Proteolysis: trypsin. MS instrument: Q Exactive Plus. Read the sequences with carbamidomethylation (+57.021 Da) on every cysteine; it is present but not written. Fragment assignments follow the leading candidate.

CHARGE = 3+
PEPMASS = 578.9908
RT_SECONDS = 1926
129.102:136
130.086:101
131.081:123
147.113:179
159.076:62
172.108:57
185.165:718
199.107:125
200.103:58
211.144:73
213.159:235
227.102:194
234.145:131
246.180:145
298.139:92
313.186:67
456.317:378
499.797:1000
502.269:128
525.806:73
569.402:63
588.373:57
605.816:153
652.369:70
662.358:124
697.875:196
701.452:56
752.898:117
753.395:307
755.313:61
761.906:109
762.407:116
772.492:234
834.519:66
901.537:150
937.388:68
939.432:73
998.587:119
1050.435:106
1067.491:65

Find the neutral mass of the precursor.
A neutral mass of 1733.951 Da follows from (m/z − 1.00728) × 3.

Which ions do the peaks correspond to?
129.10 -> y1-H2O | 130.09 -> y1-NH3 | 147.11 -> y1 | 172.11 -> internal QA-CO | 185.17 -> a2 | 200.10 -> internal QA | 211.14 -> internal IP | 213.16 -> b2 | 246.18 -> y2 | 313.19 -> internal QAL | 456.32 -> y4 | 525.81 -> y9^2 | 569.40 -> y5 | 605.82 -> y10^2 | 662.36 -> y11^2 | 697.88 -> y12^2 | 752.90 -> y13-H2O^2 | 753.40 -> y13-NH3^2 | 761.91 -> y13^2 | 762.41 -> y13^2 13C | 834.52 -> y7

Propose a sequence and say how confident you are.
LVQALCSEHQIPLVK
Match confidence: 0.99
Alternative assignments: none in contention

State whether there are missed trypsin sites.
No missed sites.

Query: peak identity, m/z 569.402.
m/z 569.402 is labelled y5, which refers to the last 5 residues (IPLVK), charge 1+.